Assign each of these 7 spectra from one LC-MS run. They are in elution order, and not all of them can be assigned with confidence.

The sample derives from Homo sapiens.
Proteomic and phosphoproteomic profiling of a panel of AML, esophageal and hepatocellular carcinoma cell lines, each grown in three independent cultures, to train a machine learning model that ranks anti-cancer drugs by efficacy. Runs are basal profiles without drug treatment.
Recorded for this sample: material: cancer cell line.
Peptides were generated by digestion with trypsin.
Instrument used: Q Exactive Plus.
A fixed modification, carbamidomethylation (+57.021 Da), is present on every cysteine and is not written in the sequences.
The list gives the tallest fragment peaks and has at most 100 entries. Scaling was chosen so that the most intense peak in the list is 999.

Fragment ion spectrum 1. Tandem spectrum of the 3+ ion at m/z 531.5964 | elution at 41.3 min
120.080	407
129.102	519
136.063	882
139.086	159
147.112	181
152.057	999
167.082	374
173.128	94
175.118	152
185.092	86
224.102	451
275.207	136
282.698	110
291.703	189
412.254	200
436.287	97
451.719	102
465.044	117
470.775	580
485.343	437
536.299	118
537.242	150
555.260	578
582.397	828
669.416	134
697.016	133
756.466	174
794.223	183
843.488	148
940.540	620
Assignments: y1-H2O (129.102); y1 (147.112); b2-H3PO4 (167.082); int(PS) (185.092); b3-H3PO4 (224.102); y2 (275.207); y5²⁺ (291.703); y9²⁺ (470.775); y4 (485.343); y10²⁺ (536.299); b6-H3PO4 (555.260); y5 (582.397); y7 (756.466); y8 (843.488); y9 (940.540)
Ranking:
1) S[Phospho]PGLSMPSSSPPIKK (95%)

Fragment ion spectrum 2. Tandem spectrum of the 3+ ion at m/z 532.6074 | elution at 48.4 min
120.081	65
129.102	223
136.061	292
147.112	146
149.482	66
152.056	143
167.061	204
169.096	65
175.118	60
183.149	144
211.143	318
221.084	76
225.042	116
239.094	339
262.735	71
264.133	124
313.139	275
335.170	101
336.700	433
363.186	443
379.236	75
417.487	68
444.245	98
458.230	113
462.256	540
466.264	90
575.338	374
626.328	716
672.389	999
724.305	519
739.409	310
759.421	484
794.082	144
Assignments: y1-H2O (129.102); y1 (147.112); int(PA) (169.096); int(PL-CO) (183.149); int(PL) (211.143); b3-H2O²⁺ (221.084); y6²⁺ (336.700); y3 (363.186); int(PPAI) (379.236); y4-H2O (444.245); y4 (462.256); int(PPAIS) (466.264); y5 (575.338); b6-H3PO4 (626.328); y6 (672.389); b6 (724.305); b7-H3PO4 (739.409); y7 (759.421)
Ranking:
1) KYS[Phospho]PPAISPLVSEK (99%)

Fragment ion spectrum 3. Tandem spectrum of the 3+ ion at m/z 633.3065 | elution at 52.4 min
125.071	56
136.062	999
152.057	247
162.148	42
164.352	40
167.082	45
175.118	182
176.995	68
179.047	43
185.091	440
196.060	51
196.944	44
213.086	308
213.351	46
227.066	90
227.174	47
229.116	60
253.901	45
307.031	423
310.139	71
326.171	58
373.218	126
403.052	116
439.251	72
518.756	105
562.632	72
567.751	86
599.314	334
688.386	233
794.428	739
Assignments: y1 (175.118); a2 (185.091); b2 (213.086); int(LL) (227.174); int(DL) (229.116); b3 (310.139); int(PDL) (326.171); y3 (373.218); int(PDLL) (439.251); y9-H3PO4²⁺ (518.756); y9²⁺ (567.751); y5 (599.314); y12-H3PO4²⁺ (688.386); y14-H3PO4²⁺ (794.428)
Ranking:
1) DPPDLLIPDRS[Phospho]PEPTR (90%)

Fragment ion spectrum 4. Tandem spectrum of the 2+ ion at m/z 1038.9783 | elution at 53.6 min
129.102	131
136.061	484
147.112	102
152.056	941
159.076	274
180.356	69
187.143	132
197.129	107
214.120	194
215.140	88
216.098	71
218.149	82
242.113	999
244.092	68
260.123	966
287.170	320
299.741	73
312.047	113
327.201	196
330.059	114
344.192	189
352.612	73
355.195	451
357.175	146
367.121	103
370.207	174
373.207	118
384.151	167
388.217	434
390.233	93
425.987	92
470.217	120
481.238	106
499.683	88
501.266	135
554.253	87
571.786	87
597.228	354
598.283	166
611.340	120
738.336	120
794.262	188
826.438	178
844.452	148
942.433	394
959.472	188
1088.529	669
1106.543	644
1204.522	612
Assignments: y1-H2O (129.102); y1 (147.112); b2 (159.076); int(TL-CO) (187.143); int(TL-H2O) (197.129); int(TL) (215.140); int(TN) (216.098); y2 (218.149); b3-H2O (242.113); int(QD) (244.092); b3 (260.123); y3-H3PO4 (287.170); b4-H2O (355.195); int(LQD) (357.175); b4 (373.207); y4-H3PO4 (388.217); b5 (501.266); y5-NH3 (597.228); b6-H2O (598.283); y8-H3PO4 (844.452); y8 (942.433); y9-H3PO4 (959.472); y10-H3PO4 (1106.543); y10 (1204.522)
Ranking:
1) TGTLQDGTVFDTNIQTS[Phospho]AK (95%)

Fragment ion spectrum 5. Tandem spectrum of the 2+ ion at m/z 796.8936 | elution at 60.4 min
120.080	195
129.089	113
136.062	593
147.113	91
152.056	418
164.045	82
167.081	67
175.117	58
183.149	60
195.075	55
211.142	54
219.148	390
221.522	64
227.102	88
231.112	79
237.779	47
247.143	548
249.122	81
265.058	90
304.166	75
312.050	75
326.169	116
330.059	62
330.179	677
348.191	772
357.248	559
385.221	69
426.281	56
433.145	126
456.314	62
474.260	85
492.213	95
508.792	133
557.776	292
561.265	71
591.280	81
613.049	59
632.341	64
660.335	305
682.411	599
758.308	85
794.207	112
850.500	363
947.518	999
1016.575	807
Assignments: immonium F (120.080); y1 (147.113); int(PL-CO) (183.149); int(PL) (211.142); a2 (219.148); int(PE) (227.102); int(FT-H2O) (231.112); b2 (247.143); int(FT) (249.122); int(PS[Phospho]) (265.058); int(PEV) (326.169); b3-H2O (330.179); b3 (348.191); y3 (357.248); int(PS[Phospho]PA) (433.145); y4 (456.314); y10-H3PO4²⁺ (508.792); y10²⁺ (557.776); y6 (682.411); y8 (850.500); y10-H3PO4 (1016.575)
Ranking:
1) VFTMPS[Phospho]PAPEVPLK (99%)

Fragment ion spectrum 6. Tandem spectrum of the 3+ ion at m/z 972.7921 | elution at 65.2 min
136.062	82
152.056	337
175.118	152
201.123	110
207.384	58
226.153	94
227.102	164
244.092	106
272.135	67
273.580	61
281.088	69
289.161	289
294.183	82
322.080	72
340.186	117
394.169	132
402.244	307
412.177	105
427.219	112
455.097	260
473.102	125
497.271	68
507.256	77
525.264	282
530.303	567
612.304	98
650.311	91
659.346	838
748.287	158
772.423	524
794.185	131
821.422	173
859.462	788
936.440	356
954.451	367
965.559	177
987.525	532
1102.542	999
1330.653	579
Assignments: y1 (175.118); int(LS) (201.123); int(PE) (227.102); int(DQ) (244.092); y2-NH3 (272.135); y2 (289.161); int(PGS[Phospho]) (322.080); int(PEL) (340.186); b5-H2O (394.169); y3 (402.244); b5 (412.177); int(PELS) (427.219); a6 (497.271); b6-H2O (507.256); b6 (525.264); y4 (530.303); b7 (612.304); y5 (659.346); y6 (772.423); y14²⁺ (821.422); y7 (859.462); b11-H2O (936.440); b11 (954.451); y8 (987.525); y9 (1102.542); y11 (1330.653)
Ranking:
1) GAGPELSTGPSPGS[Phospho]PTLDIDQSIEQLNR (45%)
2) GAGPELSTGPS[Phospho]PGSPTLDIDQSIEQLNR (45%)

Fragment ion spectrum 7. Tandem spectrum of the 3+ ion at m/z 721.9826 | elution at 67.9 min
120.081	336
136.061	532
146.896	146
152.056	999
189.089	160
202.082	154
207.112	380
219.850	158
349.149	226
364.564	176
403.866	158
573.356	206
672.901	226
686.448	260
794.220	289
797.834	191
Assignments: immonium F (120.081); a2 (207.112); b3 (349.149); y5 (573.356); y6 (686.448)
Ranking:
1) SFNMMS[Phospho]PTGDNSELLAEIK (40%)
2) SFNMMSPTGDNS[Phospho]ELLAEIK (10%)
3) SFNMMSPT[Phospho]GDNSELLAEIK (5%)